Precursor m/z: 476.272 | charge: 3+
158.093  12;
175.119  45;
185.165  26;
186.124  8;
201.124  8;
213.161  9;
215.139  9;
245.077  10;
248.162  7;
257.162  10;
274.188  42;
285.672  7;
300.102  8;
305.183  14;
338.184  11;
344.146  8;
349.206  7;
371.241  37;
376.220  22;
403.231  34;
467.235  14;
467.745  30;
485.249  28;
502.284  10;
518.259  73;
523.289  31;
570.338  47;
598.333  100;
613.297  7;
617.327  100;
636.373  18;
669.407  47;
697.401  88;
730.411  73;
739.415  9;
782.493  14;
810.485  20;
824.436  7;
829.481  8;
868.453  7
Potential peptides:
* GRP(ox)ASLVIVDEVR - fair
Assignments:
158.093  12 [y1-NH3];
175.119  45 [y1];
185.165  26 [internal LV-CO];
186.124  8 [n/a];
201.124  8 [internal SL];
213.161  9 [internal LV];
215.139  9 [n/a];
245.077  10 [internal DE];
248.162  7 [n/a];
257.162  10 [y2-NH3];
274.188  42 [y2];
285.672  7 [n/a];
300.102  8 [n/a];
305.183  14 [n/a];
338.184  11 [n/a];
344.146  8 [internal VDE];
349.206  7 [b7^2+];
371.241  37 [n/a];
376.220  22 [n/a];
403.231  34 [y3];
467.235  14 [b5-H2O];
467.745  30 [n/a];
485.249  28 [b5];
502.284  10 [n/a];
518.259  73 [y4];
523.289  31 [n/a];
570.338  47 [a6];
598.333  100 [b6];
613.297  7 [n/a];
617.327  100 [y5];
636.373  18 [n/a];
669.407  47 [a7];
697.401  88 [b7];
730.411  73 [y6];
739.415  9 [n/a];
782.493  14 [a8];
810.485  20 [b8];
824.436  7 [n/a];
829.481  8 [y7];
868.453  7 [n/a]

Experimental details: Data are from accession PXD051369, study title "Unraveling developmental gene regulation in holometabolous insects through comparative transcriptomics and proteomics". Origin (species): Bombyx mori. Conditions of this sample: material: whole animal; time: pupa, day 3 post-pupation; stage: pupa. Protein digestion was performed with trypsin. For these measurements the instrument was Orbitrap Exploris 480 and fragmentation was done by HCD.